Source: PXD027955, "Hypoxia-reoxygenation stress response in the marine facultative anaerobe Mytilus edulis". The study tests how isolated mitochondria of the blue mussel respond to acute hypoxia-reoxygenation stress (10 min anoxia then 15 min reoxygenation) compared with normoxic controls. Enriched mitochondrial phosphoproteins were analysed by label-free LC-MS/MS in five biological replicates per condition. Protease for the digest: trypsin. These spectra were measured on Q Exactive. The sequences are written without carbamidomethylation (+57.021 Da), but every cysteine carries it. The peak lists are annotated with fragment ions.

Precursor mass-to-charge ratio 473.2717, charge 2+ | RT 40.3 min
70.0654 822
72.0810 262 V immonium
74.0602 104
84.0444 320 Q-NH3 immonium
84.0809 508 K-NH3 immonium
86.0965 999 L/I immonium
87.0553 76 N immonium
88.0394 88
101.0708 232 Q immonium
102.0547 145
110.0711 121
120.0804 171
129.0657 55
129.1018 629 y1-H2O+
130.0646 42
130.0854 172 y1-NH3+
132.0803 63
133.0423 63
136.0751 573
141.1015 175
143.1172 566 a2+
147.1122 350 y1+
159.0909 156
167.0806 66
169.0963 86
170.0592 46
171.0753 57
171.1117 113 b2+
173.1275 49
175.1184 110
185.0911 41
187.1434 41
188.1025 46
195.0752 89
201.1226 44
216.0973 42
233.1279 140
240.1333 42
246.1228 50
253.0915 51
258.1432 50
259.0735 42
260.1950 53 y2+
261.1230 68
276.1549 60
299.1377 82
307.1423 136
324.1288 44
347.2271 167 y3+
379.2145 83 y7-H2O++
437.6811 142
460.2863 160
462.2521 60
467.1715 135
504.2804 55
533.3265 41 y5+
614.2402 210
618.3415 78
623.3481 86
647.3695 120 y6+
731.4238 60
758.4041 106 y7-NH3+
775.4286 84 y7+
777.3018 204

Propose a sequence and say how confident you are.
1) GLQNSVSIK	firm